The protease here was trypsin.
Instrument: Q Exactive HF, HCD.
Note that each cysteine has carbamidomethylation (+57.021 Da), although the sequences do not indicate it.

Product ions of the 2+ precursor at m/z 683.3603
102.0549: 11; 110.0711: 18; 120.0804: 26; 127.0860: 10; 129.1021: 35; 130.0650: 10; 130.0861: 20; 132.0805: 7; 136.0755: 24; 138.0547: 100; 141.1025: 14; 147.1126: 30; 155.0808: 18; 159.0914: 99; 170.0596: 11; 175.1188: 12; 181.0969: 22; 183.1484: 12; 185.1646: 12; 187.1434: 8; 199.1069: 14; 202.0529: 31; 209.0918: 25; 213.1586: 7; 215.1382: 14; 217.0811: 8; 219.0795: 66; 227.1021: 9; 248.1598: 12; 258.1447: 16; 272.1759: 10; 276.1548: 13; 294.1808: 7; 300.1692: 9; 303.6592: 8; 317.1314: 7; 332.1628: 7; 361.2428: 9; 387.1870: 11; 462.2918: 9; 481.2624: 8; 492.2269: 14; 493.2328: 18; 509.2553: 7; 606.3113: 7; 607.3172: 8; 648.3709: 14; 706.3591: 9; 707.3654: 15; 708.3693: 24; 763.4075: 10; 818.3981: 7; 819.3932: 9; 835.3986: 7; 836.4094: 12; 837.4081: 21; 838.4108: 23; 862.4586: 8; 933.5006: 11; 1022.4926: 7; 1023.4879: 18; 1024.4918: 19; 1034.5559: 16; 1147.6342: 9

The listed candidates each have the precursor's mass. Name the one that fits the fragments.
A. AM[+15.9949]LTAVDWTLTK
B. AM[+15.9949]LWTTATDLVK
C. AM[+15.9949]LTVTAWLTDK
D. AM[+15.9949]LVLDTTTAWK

A
Matched b and y ions: 11 for A, 5 for B, 6 for C and 6 for D.

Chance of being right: 90%
Assigned peaks: {"imm(W)": 159.09, "b(2)": 219.08, "y(1)-H2O": 129.10, "y(1)": 147.11, "y(1)-NH3": 130.09, "b(2)-CH4SO": 155.08, "y(9)": 1034.56, "y(5)": 648.37, "y(2)": 248.16, "y(8)": 933.50, "internal TAVD": 387.19, "y(10)": 1147.63, "y(4)": 462.29, "y(3)": 361.24, "y(7)": 862.46, "b(3)": 332.16}